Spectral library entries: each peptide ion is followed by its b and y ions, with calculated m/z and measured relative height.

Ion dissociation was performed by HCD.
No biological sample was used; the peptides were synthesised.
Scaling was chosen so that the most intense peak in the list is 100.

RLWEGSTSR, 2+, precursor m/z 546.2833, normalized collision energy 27
935.4581(88) y8 / 917.4476(60) b8 /
830.4155(45) b7 / 822.3741(30) y7 /
729.3679(26) b6 / 642.3358(16) b5 /
636.2947(12) y6 / 585.3143(80) b4 /
507.2521(92) y5 / 450.2307(8) y4 /
270.1924(14) b2 / 262.1510(9) y2 /
175.1190(100) y1

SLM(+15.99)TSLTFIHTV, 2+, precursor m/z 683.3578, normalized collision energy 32
1165.5922(20) y10 / 1147.5817(9) b10 /
1018.5568(50) y9 / 917.5091(49) y8 /
830.4771(33) y7 / 717.3930(53) y6 /
616.3453(26) y5 / 583.2997(11) y10^2+ /
574.2944(29) b10^2+ / 509.7820(18) y9^2+ /
469.2769(18) y4 / 449.2065(10) b4 /
356.1928(100) y3 / 348.1588(50) b3 /
219.1339(13) y2 / 201.1234(54) b2 /
110.0706(71) Imm-H

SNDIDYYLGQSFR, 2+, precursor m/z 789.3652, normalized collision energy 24
1376.6481(16) y11 / 1261.6212(17) y10 /
1256.5430(1) b11 / 1169.5110(2) b10 /
1148.5371(100) y9 / 1041.4524(2) b9 /
1033.5101(44) y8 / 984.4309(7) b8 /
871.3469(11) b7 / 870.4468(65) y7 /
745.8492(1) y12^2+ / 708.2835(11) b6 /
707.3835(54) y6 / 631.3142(1) y10^2+ /
594.2994(79) y5 / 545.2202(17) b5 /
537.2780(10) y4 / 430.1932(17) b4 /
409.2194(20) y3 / 322.1874(6) y2 /
317.1092(82) b3 / 202.0822(18) b2 /
175.1190(5) y1

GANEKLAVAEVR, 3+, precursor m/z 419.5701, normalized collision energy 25
885.5516(2) y8 / 854.4730(1) b9 /
783.4359(10) b8 / 757.4567(13) y7 /
684.3675(51) b7 / 644.3726(19) y6 /
613.3304(12) b6 / 600.3408(1) y11^2+ /
573.3355(32) y5 / 564.8222(50) y10^2+ /
507.8008(4) y9^2+ / 500.2463(4) b5 /
474.2671(100) y4 / 443.2794(8) y8^2+ /
403.2299(33) y3 / 372.1514(4) b4 /
342.6874(2) b7^2+ / 322.6899(1) y6^2+ /
307.1689(1) b6^2+ / 287.1714(8) y5^2+ /
274.1874(29) y2 / 243.1088(1) b3 /
237.6372(10) y4^2+ / 175.1190(5) y1 /
129.0659(12) b2

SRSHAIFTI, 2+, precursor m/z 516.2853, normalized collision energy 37
799.4210(15) b7 / 652.3525(48) b6 /
539.2685(100) b5 / 468.2314(40) b4 /
400.2141(6) b7^2+ / 331.1725(2) b3 /
326.6799(27) b6^2+ / 270.1379(60) b5^2+ /
244.1404(3) b2 / 234.6193(26) b4^2+ /
233.1496(30) y2 / 132.1019(14) y1

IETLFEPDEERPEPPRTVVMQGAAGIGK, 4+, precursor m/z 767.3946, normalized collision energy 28
1311.6471(11) b23^2+ / 1167.5972(10) y22^2+ /
1061.5574(5) y20^2+ / 985.1623(12) y27^3+ /
945.4564(7) b8 / 942.1481(89) y26^3+ /
931.5030(9) y10 / 917.4533(4) b25^3+ /
908.4656(31) y25^3+ / 898.4462(5) b24^3+ /
890.4254(4) b15^2+ / 870.7709(100) y24^3+ /
854.4642(6) y17^2+ / 821.7480(30) y23^3+ /
789.3947(4) b20^3+ / 778.7339(69) y22^3+ /
746.3829(6) y21^3+ / 741.4165(37) y15^2+ /
733.3767(6) b6 / 708.0406(10) y20^3+ /
374.2398(13) y4 / 344.1816(24) b3 /
317.2183(7) y3 / 243.1339(57) b2 /
204.1343(29) y2 / 147.1128(12) y1

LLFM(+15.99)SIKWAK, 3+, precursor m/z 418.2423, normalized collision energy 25
1026.5441(1) y8 / 879.4757(5) y7 /
732.4403(15) y6 / 721.3953(1) b6 /
645.4083(2) y5 / 608.3112(1) b5 /
570.3177(52) y9^2+ / 532.3242(3) y4 /
513.7757(100) y8^2+ / 440.2415(10) y7^2+ /
404.2292(3) y3 / 366.7238(1) y6^2+ /
227.1754(10) b2 / 218.1499(2) y2 /
147.1128(4) y1

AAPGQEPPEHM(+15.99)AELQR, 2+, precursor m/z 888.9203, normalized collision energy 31
1352.6263(5) y11 / 1223.5837(51) y10 /
1126.5310(10) y9 / 1014.4639(2) b10 /
900.4356(9) y7 / 853.4017(4) y15^2+ /
817.8832(100) y14^2+ / 769.3568(4) y13^2+ /
763.3767(2) y6 / 616.3413(6) y5 /
612.2955(70) y10^2+ / 563.7691(5) y9^2+ /
554.2569(9) b6 / 425.2143(2) b5 /
416.2616(4) y3 / 175.1190(4) y1 /
143.0815(1) b2

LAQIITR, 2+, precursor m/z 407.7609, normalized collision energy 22
701.4304(39) y6 / 640.4028(1) b6 /
630.3933(100) y5 / 539.3552(1) b5 /
502.3347(76) y4 / 426.2711(8) b4 /
389.2507(56) y3 / 351.2189(9) y6^2+ /
315.7003(44) y5^2+ / 313.1870(43) b3 /
276.1666(25) y2 / 251.6710(1) y4^2+ /
185.1284(59) b2 / 175.1190(8) y1

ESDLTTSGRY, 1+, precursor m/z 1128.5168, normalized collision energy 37
947.4429(43) b9 / 797.4152(100) y7 /
684.3311(8) y6 / 583.2834(18) y5 /
482.2358(20) y4 / 445.1929(8) b4 /
395.2037(15) y3 / 332.1089(66) b3 /
182.0812(5) y1